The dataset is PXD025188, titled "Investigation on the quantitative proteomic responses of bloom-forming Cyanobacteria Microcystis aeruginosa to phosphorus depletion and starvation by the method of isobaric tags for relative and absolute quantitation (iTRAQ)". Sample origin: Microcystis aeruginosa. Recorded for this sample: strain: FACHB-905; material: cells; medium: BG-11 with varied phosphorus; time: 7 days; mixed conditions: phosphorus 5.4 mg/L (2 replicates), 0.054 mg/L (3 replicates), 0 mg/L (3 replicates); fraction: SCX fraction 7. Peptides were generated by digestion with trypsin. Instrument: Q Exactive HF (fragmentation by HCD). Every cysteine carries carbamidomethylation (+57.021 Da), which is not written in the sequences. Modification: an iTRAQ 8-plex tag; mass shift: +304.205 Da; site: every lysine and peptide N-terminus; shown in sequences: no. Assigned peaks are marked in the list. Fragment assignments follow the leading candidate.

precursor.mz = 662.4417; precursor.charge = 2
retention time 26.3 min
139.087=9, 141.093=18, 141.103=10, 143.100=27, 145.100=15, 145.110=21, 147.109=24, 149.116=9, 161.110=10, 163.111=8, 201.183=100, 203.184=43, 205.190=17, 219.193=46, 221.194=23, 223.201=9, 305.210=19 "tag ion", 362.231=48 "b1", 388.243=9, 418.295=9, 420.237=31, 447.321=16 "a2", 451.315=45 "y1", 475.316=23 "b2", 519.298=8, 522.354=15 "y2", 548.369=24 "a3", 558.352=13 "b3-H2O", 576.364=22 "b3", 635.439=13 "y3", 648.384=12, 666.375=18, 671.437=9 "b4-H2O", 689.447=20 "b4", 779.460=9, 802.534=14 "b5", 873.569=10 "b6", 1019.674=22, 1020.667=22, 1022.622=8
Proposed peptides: {"GITILAK": "confident"}
Modifications: only the fixed ones; Chemical formula: C47[13C]14H110N14[15N]2O15; Bonds covered: 6 of 6; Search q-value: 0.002; Observed mass: 1322.869 Da; Order not fixed by the main ion series: none